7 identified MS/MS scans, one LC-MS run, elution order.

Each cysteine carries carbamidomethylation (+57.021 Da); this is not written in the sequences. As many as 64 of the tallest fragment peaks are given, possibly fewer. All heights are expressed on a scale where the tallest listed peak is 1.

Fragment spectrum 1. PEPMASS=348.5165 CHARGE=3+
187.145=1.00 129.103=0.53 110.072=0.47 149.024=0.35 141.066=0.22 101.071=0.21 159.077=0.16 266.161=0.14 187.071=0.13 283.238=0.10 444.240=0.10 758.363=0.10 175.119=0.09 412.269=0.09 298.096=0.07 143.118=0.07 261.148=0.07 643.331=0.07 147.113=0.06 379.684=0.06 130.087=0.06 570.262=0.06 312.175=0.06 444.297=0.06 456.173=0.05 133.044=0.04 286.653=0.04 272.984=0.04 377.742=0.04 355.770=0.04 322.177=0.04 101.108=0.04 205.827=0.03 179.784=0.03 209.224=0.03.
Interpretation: TIADACHKK [99%]
Formula: C43H74N14O14S
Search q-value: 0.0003
Neutral mass: 1042.528 Da
Residues the ladder does not order: T1-A3, H7-K8
Peak annotations:
187.145=1.00(a2) 129.103=0.53(y1-H2O) 110.072=0.47(immonium H) 149.024=0.35(?) 141.066=0.22(?) 101.071=0.21(?) 159.077=0.16(int(AD-CO)) 266.161=0.14(int(HK)) 187.071=0.13(int(AD)) 283.238=0.10(?) 444.240=0.10(?) 758.363=0.10(y6) 175.119=0.09(?) 412.269=0.09(y3) 298.096=0.07(int(CH)) 143.118=0.07(?) 261.148=0.07(?) 643.331=0.07(y5) 147.113=0.06(y1) 379.684=0.06(y6 2+) 130.087=0.06(y1-NH3) 570.262=0.06(?) 312.175=0.06(?) 444.297=0.06(?) 456.173=0.05(?) 133.044=0.04(immonium C(cam)) 286.653=0.04(y4 2+) 272.984=0.04(?) 377.742=0.04(?) 355.770=0.04(?) 322.177=0.04(y5 2+) 101.108=0.04(immonium K) 205.827=0.03(?) 179.784=0.03(?) 209.224=0.03(?).

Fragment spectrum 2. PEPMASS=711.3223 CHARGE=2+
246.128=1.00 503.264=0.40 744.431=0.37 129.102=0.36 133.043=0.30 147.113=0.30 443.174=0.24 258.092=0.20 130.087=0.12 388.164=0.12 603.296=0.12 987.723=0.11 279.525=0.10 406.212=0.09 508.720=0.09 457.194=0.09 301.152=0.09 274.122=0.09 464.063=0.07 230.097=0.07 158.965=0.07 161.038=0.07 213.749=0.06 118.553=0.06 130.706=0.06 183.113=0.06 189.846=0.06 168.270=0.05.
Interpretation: CLNCKNEPCVK [99%]
Formula: C56H96N18O19S3
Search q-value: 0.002
Neutral mass: 1420.630 Da
Residues the ladder does not order: C1-L2, C4-E7, C9-V10
Peak annotations:
246.128=1.00(a2) 503.264=0.40(y4) 744.431=0.37(?) 129.102=0.36(y1-H2O) 133.043=0.30(a1) 147.113=0.30(y1) 443.174=0.24(?) 258.092=0.20(int(PC)) 130.087=0.12(y1-NH3) 388.164=0.12(b3) 603.296=0.12(?) 987.723=0.11(?) 279.525=0.10(?) 406.212=0.09(y3) 508.720=0.09(b8 2+) 457.194=0.09(?) 301.152=0.09(?) 274.122=0.09(b2) 464.063=0.07(?) 230.097=0.07(int(PC-CO)) 158.965=0.07(?) 161.038=0.07(?) 213.749=0.06(?) 118.553=0.06(?) 130.706=0.06(?) 183.113=0.06(?) 189.846=0.06(?) 168.270=0.05(?).

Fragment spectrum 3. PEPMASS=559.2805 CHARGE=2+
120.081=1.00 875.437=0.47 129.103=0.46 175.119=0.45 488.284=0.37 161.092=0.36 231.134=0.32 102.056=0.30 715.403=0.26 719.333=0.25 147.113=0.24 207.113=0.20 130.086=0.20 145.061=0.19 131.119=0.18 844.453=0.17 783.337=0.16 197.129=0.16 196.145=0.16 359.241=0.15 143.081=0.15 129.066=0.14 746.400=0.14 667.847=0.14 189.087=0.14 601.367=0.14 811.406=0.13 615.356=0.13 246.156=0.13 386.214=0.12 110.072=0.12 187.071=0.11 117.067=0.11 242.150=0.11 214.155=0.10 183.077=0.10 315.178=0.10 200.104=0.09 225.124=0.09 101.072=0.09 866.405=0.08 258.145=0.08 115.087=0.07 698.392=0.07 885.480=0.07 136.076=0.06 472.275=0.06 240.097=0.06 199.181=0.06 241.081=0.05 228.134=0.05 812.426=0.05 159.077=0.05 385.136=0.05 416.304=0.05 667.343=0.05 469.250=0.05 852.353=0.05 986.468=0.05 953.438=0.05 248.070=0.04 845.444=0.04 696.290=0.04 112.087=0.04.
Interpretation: SGEENIELAR [99%]
Formula: C45H76N14O19
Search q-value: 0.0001
Neutral mass: 1116.546 Da
Residues the ladder does not order: S1-G2
Peak annotations:
120.081=1.00(?) 875.437=0.47(?) 129.103=0.46(?) 175.119=0.45(y1) 488.284=0.37(y4) 161.092=0.36(?) 231.134=0.32(?) 102.056=0.30(immonium E) 715.403=0.26(y6) 719.333=0.25(?) 147.113=0.24(?) 207.113=0.20(?) 130.086=0.20(?) 145.061=0.19(b2) 131.119=0.18(?) 844.453=0.17(y7) 783.337=0.16(?) 197.129=0.16(?) 196.145=0.16(?) 359.241=0.15(y3) 143.081=0.15(?) 129.066=0.14(?) 746.400=0.14(?) 667.847=0.14(?) 189.087=0.14(?) 601.367=0.14(y5) 811.406=0.13(?) 615.356=0.13(?) 246.156=0.13(y2) 386.214=0.12(?) 110.072=0.12(?) 187.071=0.11(?) 117.067=0.11(a2) 242.150=0.11(?) 214.155=0.10(?) 183.077=0.10(?) 315.178=0.10(?) 200.104=0.09(?) 225.124=0.09(?) 101.072=0.09(?) 866.405=0.08(?) 258.145=0.08(?) 115.087=0.07(?) 698.392=0.07(?) 885.480=0.07(?) 136.076=0.06(?) 472.275=0.06(?) 240.097=0.06(?) 199.181=0.06(?) 241.081=0.05(?) 228.134=0.05(?) 812.426=0.05(?) 159.077=0.05(?) 385.136=0.05(b4-H2O) 416.304=0.05(?) 667.343=0.05(?) 469.250=0.05(?) 852.353=0.05(?) 986.468=0.05(?) 953.438=0.05(?) 248.070=0.04(?) 845.444=0.04(?) 696.290=0.04(?) 112.087=0.04(immonium R-NH3).

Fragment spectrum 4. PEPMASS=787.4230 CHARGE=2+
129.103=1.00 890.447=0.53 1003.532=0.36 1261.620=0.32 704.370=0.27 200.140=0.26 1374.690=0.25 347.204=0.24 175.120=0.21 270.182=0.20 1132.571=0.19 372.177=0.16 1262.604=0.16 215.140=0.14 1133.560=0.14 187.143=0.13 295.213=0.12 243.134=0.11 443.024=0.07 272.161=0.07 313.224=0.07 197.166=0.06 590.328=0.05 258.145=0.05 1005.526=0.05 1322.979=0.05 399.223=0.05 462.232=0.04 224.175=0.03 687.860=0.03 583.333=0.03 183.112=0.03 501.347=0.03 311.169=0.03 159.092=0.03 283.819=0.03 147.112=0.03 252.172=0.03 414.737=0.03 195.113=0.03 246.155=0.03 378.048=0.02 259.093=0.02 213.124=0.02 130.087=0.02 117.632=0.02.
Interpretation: AKLEELWNKDTAR [99%]
Formula: C69H112N20O22
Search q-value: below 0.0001
Neutral mass: 1572.831 Da
Residues the ladder does not order: A1-K2
Peak annotations:
129.103=1.00(?) 890.447=0.53(y7) 1003.532=0.36(y8) 1261.620=0.32(y10) 704.370=0.27(y6) 200.140=0.26(b2) 1374.690=0.25(y11) 347.204=0.24(y3) 175.120=0.21(y1) 270.182=0.20(?) 1132.571=0.19(y9) 372.177=0.16(int(LEE)) 1262.604=0.16(?) 215.140=0.14(int(LE-CO)) 1133.560=0.14(?) 187.143=0.13(?) 295.213=0.12(b3-H2O) 243.134=0.11(int(LE)) 443.024=0.07(?) 272.161=0.07(?) 313.224=0.07(b3) 197.166=0.06(?) 590.328=0.05(y5) 258.145=0.05(?) 1005.526=0.05(?) 1322.979=0.05(?) 399.223=0.05(?) 462.232=0.04(y4) 224.175=0.03(?) 687.860=0.03(y11 2+) 583.333=0.03(?) 183.112=0.03(b2-NH3) 501.347=0.03(?) 311.169=0.03(?) 159.092=0.03(immonium W) 283.819=0.03(?) 147.112=0.03(?) 252.172=0.03(?) 414.737=0.03(?) 195.113=0.03(?) 246.155=0.03(y2) 378.048=0.02(?) 259.093=0.02(int(EE)) 213.124=0.02(?) 130.087=0.02(?) 117.632=0.02(?).

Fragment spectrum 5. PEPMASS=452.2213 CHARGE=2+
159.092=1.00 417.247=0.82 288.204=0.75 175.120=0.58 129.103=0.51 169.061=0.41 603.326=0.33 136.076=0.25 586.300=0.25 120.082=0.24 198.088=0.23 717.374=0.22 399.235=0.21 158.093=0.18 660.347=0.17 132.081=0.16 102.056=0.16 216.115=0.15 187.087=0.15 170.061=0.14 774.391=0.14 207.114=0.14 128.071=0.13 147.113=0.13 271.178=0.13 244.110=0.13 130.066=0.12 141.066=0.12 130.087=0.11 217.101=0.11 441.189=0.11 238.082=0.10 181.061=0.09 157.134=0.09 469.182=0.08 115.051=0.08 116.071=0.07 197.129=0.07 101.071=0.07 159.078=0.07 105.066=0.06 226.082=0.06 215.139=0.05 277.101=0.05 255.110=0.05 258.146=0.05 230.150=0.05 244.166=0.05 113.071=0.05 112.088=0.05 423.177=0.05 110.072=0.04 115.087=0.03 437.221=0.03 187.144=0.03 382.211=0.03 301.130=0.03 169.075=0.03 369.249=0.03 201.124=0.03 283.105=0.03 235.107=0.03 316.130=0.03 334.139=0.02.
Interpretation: EGGGWELR [99%]
Formula: C39H58N12O13
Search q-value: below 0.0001
Neutral mass: 902.428 Da
Residues the ladder does not order: none
Peak annotations:
159.092=1.00(immonium W) 417.247=0.82(y3) 288.204=0.75(y2) 175.120=0.58(y1) 129.103=0.51(?) 169.061=0.41(b2-H2O) 603.326=0.33(y4) 136.076=0.25(?) 586.300=0.25(y4-NH3) 120.082=0.24(?) 198.088=0.23(?) 717.374=0.22(y6) 399.235=0.21(y3-H2O) 158.093=0.18(y1-NH3) 660.347=0.17(y5) 132.081=0.16(?) 102.056=0.16(a1) 216.115=0.15(int(GW-CO)) 187.087=0.15(?) 170.061=0.14(?) 774.391=0.14(y7) 207.114=0.14(?) 128.071=0.13(?) 147.113=0.13(?) 271.178=0.13(y2-NH3) 244.110=0.13(int(GW)) 130.066=0.12(?) 141.066=0.12(?) 130.087=0.11(?) 217.101=0.11(?) 441.189=0.11(?) 238.082=0.10(?) 181.061=0.09(?) 157.134=0.09(?) 469.182=0.08(b5-H2O) 115.051=0.08(int(GG)) 116.071=0.07(?) 197.129=0.07(?) 101.071=0.07(?) 159.078=0.07(a2) 105.066=0.06(?) 226.082=0.06(b3-H2O) 215.139=0.05(?) 277.101=0.05(?) 255.110=0.05(?) 258.146=0.05(?) 230.150=0.05(?) 244.166=0.05(?) 113.071=0.05(?) 112.088=0.05(immonium R-NH3) 423.177=0.05(?) 110.072=0.04(?) 115.087=0.03(?) 437.221=0.03(?) 187.144=0.03(?) 382.211=0.03(?) 301.130=0.03(int(GGW)) 169.075=0.03(?) 369.249=0.03(?) 201.124=0.03(?) 283.105=0.03(b4-H2O) 235.107=0.03(?) 316.130=0.03(int(WE)) 334.139=0.02(?).

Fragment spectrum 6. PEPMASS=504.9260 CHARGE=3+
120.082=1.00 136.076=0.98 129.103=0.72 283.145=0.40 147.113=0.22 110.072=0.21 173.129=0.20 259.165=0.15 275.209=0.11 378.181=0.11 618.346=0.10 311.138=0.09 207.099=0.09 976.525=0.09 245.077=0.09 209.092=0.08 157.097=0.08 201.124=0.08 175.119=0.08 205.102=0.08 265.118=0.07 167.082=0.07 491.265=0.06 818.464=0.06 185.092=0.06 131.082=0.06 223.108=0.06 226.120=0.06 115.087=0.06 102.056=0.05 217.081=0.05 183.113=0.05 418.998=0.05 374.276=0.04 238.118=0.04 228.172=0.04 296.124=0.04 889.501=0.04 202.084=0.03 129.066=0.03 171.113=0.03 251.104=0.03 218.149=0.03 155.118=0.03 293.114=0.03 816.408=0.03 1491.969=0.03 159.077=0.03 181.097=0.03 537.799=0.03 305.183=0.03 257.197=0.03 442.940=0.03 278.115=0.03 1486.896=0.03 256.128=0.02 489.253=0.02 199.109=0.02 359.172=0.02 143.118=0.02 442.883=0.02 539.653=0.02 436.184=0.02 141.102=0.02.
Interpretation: FYEPSASLDEVKK [99%]
Formula: C69H105N15O23
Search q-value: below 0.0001
Neutral mass: 1511.756 Da
Residues the ladder does not order: F1-Y2, E3-P4, S7-L8, D9-E10
Peak annotations:
120.082=1.00(immonium F) 136.076=0.98(immonium Y) 129.103=0.72(y1-H2O) 283.145=0.40(a2) 147.113=0.22(y1) 110.072=0.21(?) 173.129=0.20(int(SL-CO)) 259.165=0.15(?) 275.209=0.11(y2) 378.181=0.11(?) 618.346=0.10(y5) 311.138=0.09(b2) 207.099=0.09(?) 976.525=0.09(y9) 245.077=0.09(int(DE)) 209.092=0.08(?) 157.097=0.08(int(PS-CO)) 201.124=0.08(int(SL)) 175.119=0.08(?) 205.102=0.08(?) 265.118=0.07(int(YE-CO)) 167.082=0.07(int(PS-H2O)) 491.265=0.06(?) 818.464=0.06(y7) 185.092=0.06(int(PS)) 131.082=0.06(int(SA-CO)) 223.108=0.06(?) 226.120=0.06(?) 115.087=0.06(?) 102.056=0.05(immonium E) 217.081=0.05(int(DE-CO)) 183.113=0.05(int(SL-H2O)) 418.998=0.05(?) 374.276=0.04(y3) 238.118=0.04(int(PSA-H2O)) 228.172=0.04(int(VK)) 296.124=0.04(?) 889.501=0.04(y8) 202.084=0.03(?) 129.066=0.03(?) 171.113=0.03(?) 251.104=0.03(?) 218.149=0.03(?) 155.118=0.03(?) 293.114=0.03(int(YE)) 816.408=0.03(?) 1491.969=0.03(?) 159.077=0.03(int(SA)) 181.097=0.03(?) 537.799=0.03(?) 305.183=0.03(?) 257.197=0.03(y2-H2O) 442.940=0.03(?) 278.115=0.03(?) 1486.896=0.03(?) 256.128=0.02(int(PSA)) 489.253=0.02(?) 199.109=0.02(?) 359.172=0.02(?) 143.118=0.02(?) 442.883=0.02(?) 539.653=0.02(?) 436.184=0.02(?) 141.102=0.02(?).

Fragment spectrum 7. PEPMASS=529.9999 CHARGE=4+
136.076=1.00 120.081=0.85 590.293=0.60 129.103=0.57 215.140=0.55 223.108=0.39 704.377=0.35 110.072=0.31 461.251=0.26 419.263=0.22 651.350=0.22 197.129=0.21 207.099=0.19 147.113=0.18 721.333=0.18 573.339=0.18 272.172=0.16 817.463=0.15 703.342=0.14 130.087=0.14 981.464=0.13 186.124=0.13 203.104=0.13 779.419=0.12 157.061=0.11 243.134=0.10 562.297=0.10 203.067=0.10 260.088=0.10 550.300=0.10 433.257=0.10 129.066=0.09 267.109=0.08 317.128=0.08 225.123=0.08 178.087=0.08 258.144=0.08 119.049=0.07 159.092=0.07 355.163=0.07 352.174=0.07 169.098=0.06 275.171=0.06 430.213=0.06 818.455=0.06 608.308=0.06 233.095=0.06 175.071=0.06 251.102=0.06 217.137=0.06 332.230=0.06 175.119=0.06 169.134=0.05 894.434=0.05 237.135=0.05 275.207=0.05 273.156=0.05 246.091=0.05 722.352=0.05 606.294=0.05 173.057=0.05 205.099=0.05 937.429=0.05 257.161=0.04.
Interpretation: EIVHEMFSYSDGATMSGKK [99%]
Formula: C91H141N23O31S2
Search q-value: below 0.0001
Neutral mass: 2115.970 Da
Residues the ladder does not order: E1-I2, V3-E5, M6-Y9, G12-A13
Peak annotations:
136.076=1.00(immonium Y) 120.081=0.85(immonium F) 590.293=0.60(b5-H2O) 129.103=0.57(y1-H2O) 215.140=0.55(a2) 223.108=0.39(int(SY-CO)) 704.377=0.35(y7-H2O) 110.072=0.31(immonium H) 461.251=0.26(b4-H2O) 419.263=0.22(y4) 651.350=0.22(y6) 197.129=0.21(?) 207.099=0.19(?) 147.113=0.18(y1) 721.333=0.18(b6-H2O) 573.339=0.18(?) 272.172=0.16(?) 817.463=0.15(?) 703.342=0.14(?) 130.087=0.14(y1-NH3) 981.464=0.13(y10) 186.124=0.13(int(GK)) 203.104=0.13(?) 779.419=0.12(y8) 157.061=0.11(?) 243.134=0.10(b2) 562.297=0.10(?) 203.067=0.10(int(SD)) 260.088=0.10(int(SDG)) 550.300=0.10(y5) 433.257=0.10(?) 129.066=0.09(int(GA)) 267.109=0.08(int(HE)) 317.128=0.08(?) 225.123=0.08(b2-H2O) 178.087=0.08(?) 258.144=0.08(?) 119.049=0.07(?) 159.092=0.07(?) 355.163=0.07(?) 352.174=0.07(?) 169.098=0.06(?) 275.171=0.06(?) 430.213=0.06(?) 818.455=0.06(?) 608.308=0.06(b5) 233.095=0.06(int(TM)) 175.071=0.06(int(SD-CO)) 251.102=0.06(int(SY)) 217.137=0.06(?) 332.230=0.06(y3) 175.119=0.06(?) 169.134=0.05(?) 894.434=0.05(y9) 237.135=0.05(int(VH)) 275.207=0.05(y2) 273.156=0.05(int(SGK)) 246.091=0.05(?) 722.352=0.05(?) 606.294=0.05(?) 173.057=0.05(int(DG)) 205.099=0.05(int(TM-CO)) 937.429=0.05(?) 257.161=0.04(?).

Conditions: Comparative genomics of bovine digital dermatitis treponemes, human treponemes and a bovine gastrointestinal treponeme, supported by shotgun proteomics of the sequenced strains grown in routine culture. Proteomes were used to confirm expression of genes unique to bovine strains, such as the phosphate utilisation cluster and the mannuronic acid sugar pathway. Conditions of this sample: material: cell pellet. Protein digestion was performed with trypsin. The measurements were made on Q Exactive.